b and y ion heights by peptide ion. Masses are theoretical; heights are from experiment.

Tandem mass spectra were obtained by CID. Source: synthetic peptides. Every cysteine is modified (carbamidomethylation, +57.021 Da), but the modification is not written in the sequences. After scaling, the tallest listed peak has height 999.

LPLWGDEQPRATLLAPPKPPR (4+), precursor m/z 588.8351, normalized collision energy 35
211.144=46 <b2>; 297.690=12 <y5(2+)>; 324.228=35 <b3>; 346.216=209 <y6(2+)>; 369.224=46 <y3>; 381.735=23 <y7(2+)>
471.961=12 <y13(3+)>; 510.307=35 <b4>; 514.647=70 <y14(3+)>; 557.662=244 <y15(3+)>; 567.329=12 <b5>; 580.861=35 <y11(2+)>
594.372=58 <y5>; 596.004=35 <y16(3+)>; 615.011=453 <y17(3+)>; 677.037=999 <y18(3+)>; 682.356=58 <b6>; 682.852=23 <b12(2+)>
691.425=93 <y6>; 714.732=732 <y19(3+)>; 726.741=23 <b20(3+)>; 739.394=58 <b13(2+)>; 747.083=221 <y20(3+)>; 762.462=12 <y7>
771.467=35 <y14(2+)>; 795.936=70 <b14(2+)>; 811.398=12 <b7>; 831.454=105 <b15(2+)>; 922.013=35 <y17(2+)>

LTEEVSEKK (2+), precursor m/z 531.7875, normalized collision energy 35
215.139=230 <b2>; 275.208=400 <y2>; 344.182=30 <b3>; 360.200=70 <y6(2+)>; 404.250=70 <y3>; 424.722=509 <y7(2+)>
458.735=50 <b8(2+)>; 473.224=160 <b4>; 475.245=919 <y8(2+)>; 491.282=509 <y4>; 572.293=120 <b5>; 590.351=380 <y5>
719.393=460 <y6>; 788.367=160 <b7>; 848.436=999 <y7>; 916.462=70 <b8>; 949.484=160 <y8>

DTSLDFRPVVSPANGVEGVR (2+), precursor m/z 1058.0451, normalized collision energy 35
331.209=20 <y3>; 616.341=20 <y6>; 792.436=999 <y15(2+)>; 835.394=30 <b7>; 849.950=10 <y16(2+)>; 898.474=40 <y9>
985.506=50 <y10>; 1000.532=460 <y19(2+)>; 1031.516=20 <b9>; 1084.575=20 <y11>; 1130.584=20 <b10>; 1217.616=20 <b11>
1280.696=180 <y13>; 1655.839=10 <b16>; 1784.881=30 <b17>; 1940.971=20 <b19>

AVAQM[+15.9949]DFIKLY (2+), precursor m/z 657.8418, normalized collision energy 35
242.150=40 <b3>; 295.165=220 <y2>; 342.210=30 <y5(2+)>; 370.208=10 <b4>; 399.723=10 <y6(2+)>; 423.260=440 <y3>
473.241=30 <y7(2+)>; 510.763=480 <b9(2+)>; 517.244=70 <b5>; 536.344=90 <y4>; 537.270=60 <y8(2+)>; 567.305=999 <b10(2+)>
572.789=300 <y9(2+)>; 622.323=40 <y10(2+)>; 632.271=30 <b6>; 683.413=40 <y5>; 779.339=90 <b7>; 798.440=50 <y6>
892.423=669 <b8>; 945.475=50 <y7>; 1020.518=480 <b9>; 1073.534=20 <y8>; 1133.602=200 <b10>; 1144.571=60 <y9>

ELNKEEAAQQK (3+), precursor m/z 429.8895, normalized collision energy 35
147.113=74 <y1>; 202.119=55 <y3(2+)>; 237.637=240 <y4(2+)>; 243.134=74 <b2>; 273.156=426 <y5(2+)>; 275.171=130 <y2>
307.661=55 <b5(2+)>; 337.677=55 <y6(2+)>; 357.177=148 <b3>; 372.182=166 <b6(2+)>; 402.198=314 <y7(2+)>; 403.230=629 <y3>
407.701=278 <b7(2+)>; 443.219=55 <b8(2+)>; 466.246=204 <y8(2+)>; 474.267=999 <y4>; 485.272=74 <b4>; 507.249=92 <b9(2+)>
523.267=426 <y9(2+)>; 545.304=833 <y5>; 571.278=111 <b10(2+)>; 614.314=37 <b5>; 674.347=74 <y6>; 743.357=37 <b6>

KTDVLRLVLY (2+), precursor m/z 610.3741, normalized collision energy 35
182.081=30 <y1>; 230.150=20 <b2>; 295.165=130 <y2>; 345.177=70 <b3>; 357.219=10 <b6(2+)>; 413.761=70 <b7(2+)>
444.245=30 <b4>; 463.295=360 <b8(2+)>; 519.837=999 <b9(2+)>; 557.329=30 <b5>; 663.419=90 <y5>; 713.430=60 <b6>
776.503=160 <y6>; 826.515=80 <b7>; 875.571=180 <y7>; 925.583=290 <b8>; 990.598=250 <y8>; 1038.667=80 <b9>
1091.646=450 <y9>

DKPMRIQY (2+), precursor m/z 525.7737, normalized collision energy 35
182.081=30 <y1>; 244.129=80 <b2>; 310.140=20 <y2>; 404.213=140 <y6(2+)>; 435.237=150 <b7(2+)>; 468.260=350 <y7(2+)>
579.325=20 <y4>; 628.324=20 <b5>; 710.365=30 <y5>; 741.408=50 <b6>; 807.418=999 <y6>; 869.466=30 <b7>

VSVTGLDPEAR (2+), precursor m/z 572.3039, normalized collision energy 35
187.108=30 <b2>; 246.156=60 <y2>; 286.176=40 <b3>; 387.224=100 <b4>; 429.719=30 <y8(2+)>; 444.245=30 <b5>
472.251=999 <y4>; 479.254=260 <y9(2+)>; 522.770=50 <y10(2+)>; 557.329=100 <b6>; 587.278=210 <y5>; 672.356=589 <b7>
700.362=90 <y6>; 757.384=270 <y7>; 858.432=300 <y8>; 898.452=40 <b9>; 957.500=80 <y9>; 969.489=20 <b10>
1044.532=20 <y10>

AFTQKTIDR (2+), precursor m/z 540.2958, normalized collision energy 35
175.119=190 <y1>; 219.113=100 <b2>; 288.661=50 <b5(2+)>; 290.146=50 <y2>; 316.690=20 <y5(2+)>; 320.160=80 <b3>
380.719=40 <y6(2+)>; 395.727=20 <b7(2+)>; 403.230=150 <y3>; 431.243=919 <y7(2+)>; 448.219=40 <b4>; 453.240=20 <b8(2+)>
504.278=999 <y4>; 576.314=50 <b5>; 632.373=559 <y5>; 677.362=50 <b6>; 760.431=260 <y6>; 790.446=30 <b7>
861.479=340 <y7>; 905.473=240 <b8>

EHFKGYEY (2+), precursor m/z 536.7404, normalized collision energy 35
182.081=555 <y1>; 267.109=222 <b2>; 311.124=222 <y2>; 414.177=222 <b3>; 446.203=555 <b7(2+)>; 472.219=333 <y7(2+)>
659.304=333 <y5>; 762.357=111 <b6>; 806.372=999 <y6>; 891.400=333 <b7>

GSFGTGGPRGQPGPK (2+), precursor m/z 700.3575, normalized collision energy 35
244.166=110 <y2>; 301.187=60 <y3>; 398.240=539 <y4>; 447.251=30 <y9(2+)>; 450.198=10 <b5>; 475.762=60 <y10(2+)>
526.298=80 <y5>; 550.268=20 <b12(2+)>; 554.797=170 <y12(2+)>; 564.241=20 <b7>; 578.778=70 <b13(2+)>; 583.320=80 <y6>
627.305=40 <b14(2+)>; 628.331=280 <y13(2+)>; 671.847=70 <y14(2+)>; 817.395=70 <b9>; 836.474=70 <y8>; 874.417=60 <b10>
893.495=80 <y9>; 950.517=190 <y10>; 1002.475=999 <b11>; 1051.564=40 <y11>; 1099.528=20 <b12>; 1108.586=60 <y12>
1156.549=260 <b13>

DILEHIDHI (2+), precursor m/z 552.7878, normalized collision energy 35
229.118=230 <b2>; 269.161=40 <y2>; 317.669=10 <y5(2+)>; 342.202=140 <b3>; 382.190=40 <y6(2+)>; 384.188=30 <y3>
438.732=999 <y7(2+)>; 471.245=240 <b4>; 487.241=40 <b8(2+)>; 495.274=160 <y8(2+)>; 497.272=20 <y4>; 608.304=40 <b5>
634.331=500 <y5>; 721.388=50 <b6>; 763.373=629 <y6>; 836.415=50 <b7>; 876.457=500 <y7>